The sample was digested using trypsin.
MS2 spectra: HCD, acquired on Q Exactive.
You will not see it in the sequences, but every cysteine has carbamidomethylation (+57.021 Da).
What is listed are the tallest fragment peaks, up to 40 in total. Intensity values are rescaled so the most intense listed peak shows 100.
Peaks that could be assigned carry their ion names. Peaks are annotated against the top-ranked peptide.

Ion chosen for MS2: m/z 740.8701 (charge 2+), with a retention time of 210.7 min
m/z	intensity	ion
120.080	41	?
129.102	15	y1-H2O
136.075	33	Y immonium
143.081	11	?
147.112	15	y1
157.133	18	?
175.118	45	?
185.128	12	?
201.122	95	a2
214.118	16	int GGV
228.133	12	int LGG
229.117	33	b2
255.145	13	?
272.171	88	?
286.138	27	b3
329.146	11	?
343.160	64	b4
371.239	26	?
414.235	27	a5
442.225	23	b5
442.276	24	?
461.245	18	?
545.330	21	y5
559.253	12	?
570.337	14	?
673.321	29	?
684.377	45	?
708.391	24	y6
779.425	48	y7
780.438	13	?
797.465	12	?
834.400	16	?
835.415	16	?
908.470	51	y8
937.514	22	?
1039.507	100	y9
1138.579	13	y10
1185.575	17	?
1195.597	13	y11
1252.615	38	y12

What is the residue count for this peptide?
Number of residues: 14.

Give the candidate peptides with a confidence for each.
DLGGVMEAYGEVLK
How sure: very strong

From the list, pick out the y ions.
y1, y5, y6, y7, y8, y9, y10, y11 and y12.

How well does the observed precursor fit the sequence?
With a calculated m/z of 740.8712, the error comes to -1.5 ppm.

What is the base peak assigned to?
The peak at m/z 1039.507 is the ion y9, which here means the last 9 residues (MEAYGEVLK), charge 1+.

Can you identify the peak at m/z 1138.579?
The peak at m/z 1138.579 belongs to y10, i.e. the last 10 residues (VMEAYGEVLK), charge 1+.